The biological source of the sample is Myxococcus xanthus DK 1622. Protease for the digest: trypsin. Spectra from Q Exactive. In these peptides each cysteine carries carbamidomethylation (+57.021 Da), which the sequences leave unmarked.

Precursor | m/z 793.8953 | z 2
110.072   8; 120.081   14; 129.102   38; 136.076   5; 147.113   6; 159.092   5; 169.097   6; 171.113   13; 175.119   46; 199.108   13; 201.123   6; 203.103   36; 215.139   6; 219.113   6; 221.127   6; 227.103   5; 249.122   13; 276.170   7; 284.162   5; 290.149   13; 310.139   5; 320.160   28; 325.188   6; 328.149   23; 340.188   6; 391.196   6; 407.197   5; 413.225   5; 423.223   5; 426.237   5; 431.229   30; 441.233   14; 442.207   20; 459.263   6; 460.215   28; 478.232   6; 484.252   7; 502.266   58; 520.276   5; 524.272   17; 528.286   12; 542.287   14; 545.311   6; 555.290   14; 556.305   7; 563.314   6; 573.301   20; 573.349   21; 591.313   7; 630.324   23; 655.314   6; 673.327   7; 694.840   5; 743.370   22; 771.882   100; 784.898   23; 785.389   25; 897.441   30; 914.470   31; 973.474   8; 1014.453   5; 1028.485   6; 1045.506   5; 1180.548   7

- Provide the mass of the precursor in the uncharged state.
  By the relation M = (m/z − 1.00728) × 2, M is 1585.776 Da.

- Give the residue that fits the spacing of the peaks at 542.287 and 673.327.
  The separation is 131.040, consistent with methionine (M) at residue mass 131.040.

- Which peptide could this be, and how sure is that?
    TPELTMPEDLRER [0.99]

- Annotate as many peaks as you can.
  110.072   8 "n/a"; 120.081   14 "n/a"; 129.102   38 "n/a"; 136.076   5 "n/a"; 147.113   6 "n/a"; 159.092   5 "n/a"; 169.097   6 "n/a"; 171.113   13 "a2"; 175.119   46 "y1"; 199.108   13 "b2"; 201.123   6 "n/a"; 203.103   36 "n/a"; 215.139   6 "n/a"; 219.113   6 "n/a"; 221.127   6 "n/a"; 227.103   5 "n/a"; 249.122   13 "n/a"; 276.170   7 "n/a"; 284.162   5 "n/a"; 290.149   13 "n/a"; 310.139   5 "b3-H2O"; 320.160   28 "n/a"; 325.188   6 "n/a"; 328.149   23 "b3"; 340.188   6 "internal-PEL"; 391.196   6 "n/a"; 407.197   5 "n/a"; 413.225   5 "n/a"; 423.223   5 "b4-H2O"; 426.237   5 "n/a"; 431.229   30 "n/a"; 441.233   14 "b4"; 442.207   20 "n/a"; 459.263   6 "n/a"; 460.215   28 "n/a"; 478.232   6 "n/a"; 484.252   7 "n/a"; 502.266   58 "n/a"; 520.276   5 "n/a"; 524.272   17 "b5-H2O"; 528.286   12 "n/a"; 542.287   14 "b5"; 545.311   6 "n/a"; 555.290   14 "n/a"; 556.305   7 "n/a"; 563.314   6 "n/a"; 573.301   20 "n/a"; 573.349   21 "y4"; 591.313   7 "n/a"; 630.324   23 "y10²⁺"; 655.314   6 "b6-H2O"; 673.327   7 "b6"; 694.840   5 "y11²⁺"; 743.370   22 "y12²⁺"; 771.882   100 "n/a"; 784.898   23 "parent-H2O²⁺"; 785.389   25 "parent-NH3²⁺"; 897.441   30 "y7-NH3"; 914.470   31 "y7"; 973.474   8 "n/a"; 1014.453   5 "b9"; 1028.485   6 "y8-NH3"; 1045.506   5 "y8"; 1180.548   7 "n/a"

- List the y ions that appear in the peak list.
  y1, y4, y7, y8, y10, y11 and y12.

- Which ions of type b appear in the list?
  b2, b3, b4, b5, b6 and b9.